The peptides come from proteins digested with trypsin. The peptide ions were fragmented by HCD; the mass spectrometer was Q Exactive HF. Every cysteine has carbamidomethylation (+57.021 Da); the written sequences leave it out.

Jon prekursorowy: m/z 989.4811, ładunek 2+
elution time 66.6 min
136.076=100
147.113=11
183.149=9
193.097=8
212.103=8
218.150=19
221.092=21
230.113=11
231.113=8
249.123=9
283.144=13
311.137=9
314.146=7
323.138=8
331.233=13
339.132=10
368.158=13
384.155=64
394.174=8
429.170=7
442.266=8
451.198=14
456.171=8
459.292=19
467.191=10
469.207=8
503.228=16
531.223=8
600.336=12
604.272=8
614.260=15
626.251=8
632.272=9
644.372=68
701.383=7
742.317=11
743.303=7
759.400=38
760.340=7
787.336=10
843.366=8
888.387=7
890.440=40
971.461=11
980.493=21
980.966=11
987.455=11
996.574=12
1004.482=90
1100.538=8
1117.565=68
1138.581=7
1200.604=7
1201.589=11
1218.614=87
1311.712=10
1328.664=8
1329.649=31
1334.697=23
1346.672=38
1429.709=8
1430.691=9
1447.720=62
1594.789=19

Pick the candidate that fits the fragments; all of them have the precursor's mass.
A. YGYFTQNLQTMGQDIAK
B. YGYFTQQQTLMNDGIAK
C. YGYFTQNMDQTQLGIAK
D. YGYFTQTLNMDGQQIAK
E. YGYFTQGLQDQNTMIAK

D, YGYFTQTLNMDGQQIAK.

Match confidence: high
Assignments:
| m/z | ion |
|---|---|
| 147.113 | y1 +K |
| 218.150 | y2 +A |
| 331.233 | y3 +I |
| 459.292 | y4 +Q |
| 644.372 | y6 +GQ |
| 759.400 | y7 +D |
| 890.440 | y8 +M |
| 1004.482 | y9 +N |
| 1117.565 | y10 +L |
| 1218.614 | y11 +T |
| 1346.672 | y12 +Q |
| 1447.720 | y13 +T |
| 1594.789 | y14 +F |
| 221.092 | b2 +YG |
| 384.155 | b3 +Y |
| 531.223 | b4 +F |
| 632.272 | b5 +T |
| 442.266 | y4-NH3 |
| 987.455 | y9-NH3 |
| 1100.538 | y10-NH3 |
| 1200.604 | y11-H2O |
| 1201.589 | y11-NH3 |
| 1328.664 | y12-H2O |
| 1329.649 | y12-NH3 |
| 1429.709 | y13-H2O |
| 1430.691 | y13-NH3 |
| 614.260 | b5-H2O |
| 742.317 | b6-H2O |
| 743.303 | b6-NH3 |
| 843.366 | b7-H2O |
| 193.097 | a2 |
| 503.228 | a4 |
| 604.272 | a5 |
| 980.966 | precursor-NH3^2+ |
| 212.103 | int. TQ-H2O |
| 230.113 | int. TQ |
| 231.113 | int. FT-H2O |
| 249.123 | int. FT |
| 283.144 | int. YF-CO |
| 311.137 | int. YF |
| 314.146 | int. GQQ |
| 368.158 | int. GYF |
| 429.170 | int. DGQQ |
| 469.207 | int. GYFT |
| 136.076 | Imm-Y |